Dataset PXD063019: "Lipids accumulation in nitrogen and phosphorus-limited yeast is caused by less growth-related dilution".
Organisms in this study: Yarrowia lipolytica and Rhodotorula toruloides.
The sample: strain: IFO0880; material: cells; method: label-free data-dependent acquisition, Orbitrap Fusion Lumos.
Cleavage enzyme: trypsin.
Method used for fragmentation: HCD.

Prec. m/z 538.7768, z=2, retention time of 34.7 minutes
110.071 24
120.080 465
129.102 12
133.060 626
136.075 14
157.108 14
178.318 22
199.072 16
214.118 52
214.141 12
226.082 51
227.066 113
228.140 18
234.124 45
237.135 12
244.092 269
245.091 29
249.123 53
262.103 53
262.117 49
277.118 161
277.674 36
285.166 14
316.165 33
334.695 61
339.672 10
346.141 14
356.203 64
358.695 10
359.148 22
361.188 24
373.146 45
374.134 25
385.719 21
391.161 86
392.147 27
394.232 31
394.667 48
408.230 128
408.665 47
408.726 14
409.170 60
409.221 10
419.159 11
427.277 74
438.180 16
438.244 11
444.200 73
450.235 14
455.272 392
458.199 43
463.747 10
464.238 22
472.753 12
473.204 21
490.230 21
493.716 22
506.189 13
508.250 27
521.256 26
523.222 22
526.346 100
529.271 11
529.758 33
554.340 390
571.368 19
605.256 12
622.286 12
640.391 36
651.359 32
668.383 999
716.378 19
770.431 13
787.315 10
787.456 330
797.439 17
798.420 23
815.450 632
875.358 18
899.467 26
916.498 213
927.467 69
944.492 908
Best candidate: RQAVVNFEN - 0.99
Formula: C46H73N15O15
Calculated monoisotopic mass: 1075.5411 Da
Error: -1.9 ppm
Cleavages seen: 7 of 8
Measured neutral mass: 1075.539 Da
Residues the ladder does not order: R1-Q2
Explained peaks: 120.080 immonium F | 133.060 y1 | 214.118 internal VN | 228.140 b4^2 | 234.124 internal NF-CO | 244.092 y2-H2O | 249.123 internal FE-CO | 262.103 y2 | 262.117 internal NF | 277.118 internal FE | 277.674 b5^2 | 285.166 b2 | 334.695 b6^2 | 356.203 b3 | 361.188 internal VNF | 391.161 y3-H2O | 392.147 y3-NH3 | 408.230 b7^2 | 409.170 y3 | 427.277 a4 | 438.244 b4-NH3 | 455.272 b4 | 463.747 b8-H2O^2 | 464.238 b8-NH3^2 | 472.753 b8^2 | 490.230 internal VNFE | 506.189 y4-NH3 | 526.346 a5 | 554.340 b5 | 605.256 y5-NH3 | 622.286 y5 | 640.391 a6 | 651.359 b6-NH3 | 668.383 b6 | 787.456 a7 | 797.439 b7-H2O | 798.420 b7-NH3 | 815.450 b7 | 916.498 a8 | 927.467 b8-NH3 | 944.492 b8